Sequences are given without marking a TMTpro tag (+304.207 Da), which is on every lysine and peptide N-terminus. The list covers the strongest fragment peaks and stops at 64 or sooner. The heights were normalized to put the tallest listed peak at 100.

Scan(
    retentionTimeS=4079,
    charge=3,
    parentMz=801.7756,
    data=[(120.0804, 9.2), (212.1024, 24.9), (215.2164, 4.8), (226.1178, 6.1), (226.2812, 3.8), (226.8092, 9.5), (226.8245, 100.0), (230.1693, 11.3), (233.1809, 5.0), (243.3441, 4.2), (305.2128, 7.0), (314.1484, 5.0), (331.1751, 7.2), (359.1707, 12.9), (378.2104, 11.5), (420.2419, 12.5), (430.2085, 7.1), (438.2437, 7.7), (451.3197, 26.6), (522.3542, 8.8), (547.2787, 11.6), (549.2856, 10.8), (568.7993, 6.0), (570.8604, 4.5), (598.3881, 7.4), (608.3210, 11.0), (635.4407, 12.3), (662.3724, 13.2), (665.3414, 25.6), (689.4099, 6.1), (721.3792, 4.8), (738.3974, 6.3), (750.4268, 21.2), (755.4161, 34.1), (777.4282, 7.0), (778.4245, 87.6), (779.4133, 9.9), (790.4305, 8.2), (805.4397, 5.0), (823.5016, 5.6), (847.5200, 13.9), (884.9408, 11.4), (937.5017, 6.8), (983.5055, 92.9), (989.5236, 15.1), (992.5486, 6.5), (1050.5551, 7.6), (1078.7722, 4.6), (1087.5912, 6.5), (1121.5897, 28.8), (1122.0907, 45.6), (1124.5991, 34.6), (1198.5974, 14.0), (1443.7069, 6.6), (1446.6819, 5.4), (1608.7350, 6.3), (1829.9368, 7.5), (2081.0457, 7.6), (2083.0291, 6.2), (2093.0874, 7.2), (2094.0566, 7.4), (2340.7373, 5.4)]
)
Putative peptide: DEIQFYATGARPDLAK, high
Mods: only the fixed ones
Formula: C96[13C]14H173N23[15N]4O32
Monoisotopic mass: 2402.3091 Da
Error: -1.7 ppm
Backbone bonds with an ion: 9 of 15
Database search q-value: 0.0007
Neutral mass: 2402.305 Da
Residues the ladder does not order: Y6-R11, P12-D13
Peak identities:
  451.3197 y1
  847.5200 y5
  662.3724 b3
  420.2419 b1
  635.4407 y3
  884.9408 b13++
  549.2856 b2
  120.0804 immonium F
  522.3542 y2
  790.4305 b4
  305.2128 whole tag
  937.5017 b5
  992.5486 y15++

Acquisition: The proteins were cleaved with trypsin. Instrument | Orbitrap Fusion Lumos.